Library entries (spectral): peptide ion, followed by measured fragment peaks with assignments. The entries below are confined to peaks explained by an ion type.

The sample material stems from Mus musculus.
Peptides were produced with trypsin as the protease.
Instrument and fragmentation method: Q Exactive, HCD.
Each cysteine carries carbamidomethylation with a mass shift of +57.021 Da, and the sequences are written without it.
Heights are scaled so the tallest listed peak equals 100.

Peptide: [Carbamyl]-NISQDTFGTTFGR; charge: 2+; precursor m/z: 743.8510
120.081 65 F immonium
158.056 100 b1
175.119 73 y1
232.141 24 y2
271.140 41 b2
638.328 35 y6
785.397 34 y7
886.444 45 y8
1001.464 39 y9
1129.534 26 y10
1216.558 48 y11
Confidence: very likely

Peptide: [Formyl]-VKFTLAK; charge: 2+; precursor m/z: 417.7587
72.081 15 V immonium
84.081 49 K-NH3 immonium
86.097 26 L/I immonium
100.076 5 a1
101.108 3 K immonium
120.081 14 F immonium
129.102 100 y1-H2O
130.086 25 y1-NH3
147.113 35 y1
200.139 4 y2-H2O
215.139 3 int. TL
218.150 19 y2
231.113 3 int. FT-H2O
238.155 19 b2-H2O
249.123 4 int. FT
331.235 7 y3
344.197 7 int. FTL-H2O
345.713 4 y6-NH3^2
354.226 4 y6^2
362.208 3 int. FTL
385.225 5 b3-H2O
403.235 4 b3
408.753 9 prec-H2O^2
432.281 9 y4
486.271 3 b4-H2O
504.283 4 b4
561.339 3 y5-H2O
579.350 22 y5
Confidence: very likely